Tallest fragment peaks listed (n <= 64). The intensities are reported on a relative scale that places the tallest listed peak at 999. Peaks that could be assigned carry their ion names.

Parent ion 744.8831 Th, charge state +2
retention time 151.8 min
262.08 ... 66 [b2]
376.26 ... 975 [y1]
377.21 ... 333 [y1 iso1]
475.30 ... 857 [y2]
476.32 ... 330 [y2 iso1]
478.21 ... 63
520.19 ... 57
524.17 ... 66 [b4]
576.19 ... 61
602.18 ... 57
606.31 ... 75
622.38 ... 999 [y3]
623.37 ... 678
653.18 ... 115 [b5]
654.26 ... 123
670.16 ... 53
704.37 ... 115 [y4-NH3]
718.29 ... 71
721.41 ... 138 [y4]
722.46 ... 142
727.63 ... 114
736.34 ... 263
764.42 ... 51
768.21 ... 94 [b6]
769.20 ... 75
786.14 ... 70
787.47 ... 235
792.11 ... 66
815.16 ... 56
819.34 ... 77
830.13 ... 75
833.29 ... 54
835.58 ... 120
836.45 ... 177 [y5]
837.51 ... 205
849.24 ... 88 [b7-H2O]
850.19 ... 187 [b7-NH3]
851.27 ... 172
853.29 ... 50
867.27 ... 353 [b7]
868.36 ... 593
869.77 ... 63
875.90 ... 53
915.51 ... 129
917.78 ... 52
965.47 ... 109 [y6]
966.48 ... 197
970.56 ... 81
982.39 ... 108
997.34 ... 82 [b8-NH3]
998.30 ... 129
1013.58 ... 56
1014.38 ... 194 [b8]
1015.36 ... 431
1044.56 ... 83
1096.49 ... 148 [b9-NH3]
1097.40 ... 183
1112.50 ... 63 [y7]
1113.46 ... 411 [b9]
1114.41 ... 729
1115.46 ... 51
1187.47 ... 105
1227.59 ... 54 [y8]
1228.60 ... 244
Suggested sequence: NFDFEDVFVK[TMT6plex] (near certain, 99%)
PTMs: a TMT 6/10/11-plex tag on K10; Chemical formula: C68[13C]4H102N13[15N]O20; Monoisotopic mass: 1487.7499 Da; Backbone bonds with an ion: 8 of 9; Protein match: NADH dehydrogenase [ubiquinone] 1 alpha subcomplex subunit 9, mitochondrial (NDUFA9, Q16795); Species: Homo sapiens; Neutral mass: 1487.752 Da; Order not fixed by the main ion series: N1-F2

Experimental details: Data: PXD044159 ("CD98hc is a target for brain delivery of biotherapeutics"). The sample derives from Homo sapiens. The protease used was trypsin. How were the spectra acquired? On Orbitrap Fusion, using CID. Fragment m/z values are accurate only to about 0.5.